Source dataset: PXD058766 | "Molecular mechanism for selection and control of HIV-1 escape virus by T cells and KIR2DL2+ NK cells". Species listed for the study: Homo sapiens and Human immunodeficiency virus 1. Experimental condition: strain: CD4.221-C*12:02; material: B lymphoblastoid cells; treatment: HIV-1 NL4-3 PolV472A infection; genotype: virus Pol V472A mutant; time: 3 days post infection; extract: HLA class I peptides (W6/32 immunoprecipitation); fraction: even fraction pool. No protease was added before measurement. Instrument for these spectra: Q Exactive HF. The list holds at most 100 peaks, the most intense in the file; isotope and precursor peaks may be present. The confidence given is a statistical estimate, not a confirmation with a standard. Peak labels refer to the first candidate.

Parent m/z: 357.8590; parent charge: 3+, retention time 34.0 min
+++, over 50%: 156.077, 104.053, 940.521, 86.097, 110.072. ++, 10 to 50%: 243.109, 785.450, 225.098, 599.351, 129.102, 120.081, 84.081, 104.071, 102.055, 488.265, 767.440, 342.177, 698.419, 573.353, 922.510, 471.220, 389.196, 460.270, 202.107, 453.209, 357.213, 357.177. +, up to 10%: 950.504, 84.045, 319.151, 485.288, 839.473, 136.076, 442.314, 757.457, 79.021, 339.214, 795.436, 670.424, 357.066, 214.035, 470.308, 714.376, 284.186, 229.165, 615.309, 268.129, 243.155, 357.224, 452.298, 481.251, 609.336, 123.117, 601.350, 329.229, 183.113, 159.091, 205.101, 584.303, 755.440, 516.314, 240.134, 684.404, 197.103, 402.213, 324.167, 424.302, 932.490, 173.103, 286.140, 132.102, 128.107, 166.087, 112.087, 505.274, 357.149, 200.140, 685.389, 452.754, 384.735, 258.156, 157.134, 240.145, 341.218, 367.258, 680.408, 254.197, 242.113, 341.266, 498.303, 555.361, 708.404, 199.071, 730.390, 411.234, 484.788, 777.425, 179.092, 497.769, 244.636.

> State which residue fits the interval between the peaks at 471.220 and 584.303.
A residue mass of 113.084, that of leucine or isoleucine (L/I), matches the observed gap of 113.083.

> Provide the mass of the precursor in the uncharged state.
1070.555 Da [(m/z − 1.00728) × 3].

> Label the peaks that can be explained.
y1	156.08
y2	243.11
y3	342.18
y4	471.22
y5	584.30
y7	839.47
y8	940.52
b3	389.20
b4	488.27
b4²⁺	244.64
b5	601.35
b6	730.39
y2-H2O	225.10
y3-H2O	324.17
y4-H2O	453.21
y7-H2O²⁺	411.23
y8-H2O	922.51
a2	205.10
a4	460.27
a5	573.35
internal-TR-H2O	240.15
internal-TR	258.16
internal-TRV-H2O	339.21
internal-TRV	357.22
internal-TRVI	470.31
internal-RVIE	498.30
Imm-E-H2O	84.05
Imm-L/I	86.10
Imm-E	102.06
Imm-M	104.05
Imm-H	110.07
Imm-R-NH3	112.09

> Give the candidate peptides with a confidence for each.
{"MTRVIEVSH": 0.99}

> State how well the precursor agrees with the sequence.
The error is +0.8 ppm, given a calculated m/z of 357.8587.

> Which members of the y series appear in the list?
y1, y2, y3, y4, y5, y7 and y8.

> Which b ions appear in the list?
b3, b4, b5 and b6.

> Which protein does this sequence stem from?
Dolichyl-diphosphooligosaccharide--protein glycosyltransferase subunit 1 (RPN1, P04843, Homo sapiens), residues 230 to 238.